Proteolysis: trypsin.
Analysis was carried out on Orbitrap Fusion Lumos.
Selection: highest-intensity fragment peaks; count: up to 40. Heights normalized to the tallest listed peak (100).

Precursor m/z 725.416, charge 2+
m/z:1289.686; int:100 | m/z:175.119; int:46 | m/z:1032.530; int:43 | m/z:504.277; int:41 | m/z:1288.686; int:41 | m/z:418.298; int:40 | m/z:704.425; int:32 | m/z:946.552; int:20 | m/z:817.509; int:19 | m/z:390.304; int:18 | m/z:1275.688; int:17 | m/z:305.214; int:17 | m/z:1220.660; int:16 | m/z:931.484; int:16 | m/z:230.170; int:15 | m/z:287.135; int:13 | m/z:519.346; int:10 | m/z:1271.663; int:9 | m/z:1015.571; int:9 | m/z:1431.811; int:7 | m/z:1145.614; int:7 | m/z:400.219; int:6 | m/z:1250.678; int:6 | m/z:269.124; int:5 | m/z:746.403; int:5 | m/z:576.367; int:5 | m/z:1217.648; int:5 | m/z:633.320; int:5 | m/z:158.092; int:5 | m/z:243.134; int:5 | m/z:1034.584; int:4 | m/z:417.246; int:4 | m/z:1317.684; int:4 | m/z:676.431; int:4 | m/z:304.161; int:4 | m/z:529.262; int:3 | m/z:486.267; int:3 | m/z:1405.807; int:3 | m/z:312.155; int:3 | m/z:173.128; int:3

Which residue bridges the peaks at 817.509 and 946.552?
Measured gap 129.043 versus residue mass 129.043: a match to glutamate (E).

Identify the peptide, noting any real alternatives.
(+304.21)-ITGQLESLER
Conf.: 99%

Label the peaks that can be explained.
y1-NH3+ (158.092), y1+ (175.119), int. LE (243.134), y2-NH3+ (287.135), y2+ (304.161), tag ion (305.214), a1+ (390.304), y3-NH3+ (400.219), y3+ (417.246), b1+ (418.298), y4-H2O+ (486.267), y4+ (504.277), b2+ (519.346), b3+ (576.367), y5+ (633.320), a4+ (676.431), b4+ (704.425), y6+ (746.403), b5+ (817.509), y8+ (931.484), b6+ (946.552), b7-H2O+ (1015.571), y9+ (1032.530)